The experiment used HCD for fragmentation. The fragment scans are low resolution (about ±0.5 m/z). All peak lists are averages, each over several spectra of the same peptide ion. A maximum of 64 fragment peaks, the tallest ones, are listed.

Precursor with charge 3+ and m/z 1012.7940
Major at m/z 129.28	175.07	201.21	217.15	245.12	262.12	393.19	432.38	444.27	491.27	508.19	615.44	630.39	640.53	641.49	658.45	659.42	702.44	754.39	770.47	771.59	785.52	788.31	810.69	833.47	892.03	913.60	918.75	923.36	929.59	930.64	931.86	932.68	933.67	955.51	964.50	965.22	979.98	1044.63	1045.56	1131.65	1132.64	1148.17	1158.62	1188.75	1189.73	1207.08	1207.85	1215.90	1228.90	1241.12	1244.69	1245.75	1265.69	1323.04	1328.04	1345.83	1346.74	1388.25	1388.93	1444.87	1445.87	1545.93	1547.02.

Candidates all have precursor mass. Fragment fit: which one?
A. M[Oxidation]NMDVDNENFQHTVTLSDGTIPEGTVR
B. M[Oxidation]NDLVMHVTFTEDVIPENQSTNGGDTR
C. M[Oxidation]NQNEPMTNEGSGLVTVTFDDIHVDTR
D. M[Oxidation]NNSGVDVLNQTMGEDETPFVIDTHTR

Candidate A. Match counts for b and y ions: 20 for A, 7 for B, 5 for C and 8 for D.

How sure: 98%
Interpreted peaks: 175.07 = y1 +R, 432.38 = y4 +GTV, 658.45 = y6 +PE, 771.59 = y7 +I, 929.59 = y9 +GT, 1044.63 = y10 +D, 1131.65 = y11 +S, 1244.69 = y12 +L, 1345.83 = y13 +T, 1444.87 = y14 +V, 1545.93 = y15 +T, 979.98 = y18++ +FQH, 1215.90 = y22++, 1323.04 = y24++ +DV, 1388.25 = y25++ +M, 262.12 = b2 +M[Oxidation]N, 393.19 = b3 +M, 508.19 = b4 +D, 245.12 = b2-NH3, 491.27 = b4-NH3, 659.42 = y6 isotope, 930.64 = y9 isotope, 1132.64 = y11 isotope, 1245.75 = y12 isotope, 1346.74 = y13 isotope, 1445.87 = y14 isotope, 1547.02 = y15 isotope